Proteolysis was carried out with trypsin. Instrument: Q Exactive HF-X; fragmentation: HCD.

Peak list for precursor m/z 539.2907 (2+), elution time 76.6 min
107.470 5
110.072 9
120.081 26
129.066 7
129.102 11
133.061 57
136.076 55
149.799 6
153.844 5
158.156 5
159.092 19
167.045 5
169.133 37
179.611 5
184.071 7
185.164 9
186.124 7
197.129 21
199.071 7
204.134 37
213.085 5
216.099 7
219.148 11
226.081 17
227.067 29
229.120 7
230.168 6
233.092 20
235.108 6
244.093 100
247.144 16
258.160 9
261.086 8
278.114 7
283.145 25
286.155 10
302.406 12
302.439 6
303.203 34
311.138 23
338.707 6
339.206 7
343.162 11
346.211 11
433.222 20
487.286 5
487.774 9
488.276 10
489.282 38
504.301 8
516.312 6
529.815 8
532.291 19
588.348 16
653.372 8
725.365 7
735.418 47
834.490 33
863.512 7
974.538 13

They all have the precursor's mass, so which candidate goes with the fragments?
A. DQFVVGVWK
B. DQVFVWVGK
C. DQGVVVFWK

B; DQVFVWVGK. b and y ions matched: 4 for A, 8 for B and 2 for C.

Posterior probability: 99%
Fragment assignments: [(204.134, "y2"), (303.203, "y3"), (489.282, "y4"), (588.348, "y5"), (735.418, "y6"), (834.490, "y7"), (244.093, "b2"), (343.162, "b3"), (129.102, "y1-H2O"), (186.124, "y2-H2O"), (226.081, "b2-H2O"), (227.067, "b2-NH3"), (216.099, "a2"), (219.148, "internal VF-CO"), (247.144, "internal VF"), (258.160, "internal VW-CO"), (286.155, "internal VW"), (346.211, "internal VFV"), (433.222, "internal FVW"), (532.291, "internal VFVW"), (120.081, "imm. F"), (159.092, "imm. W")]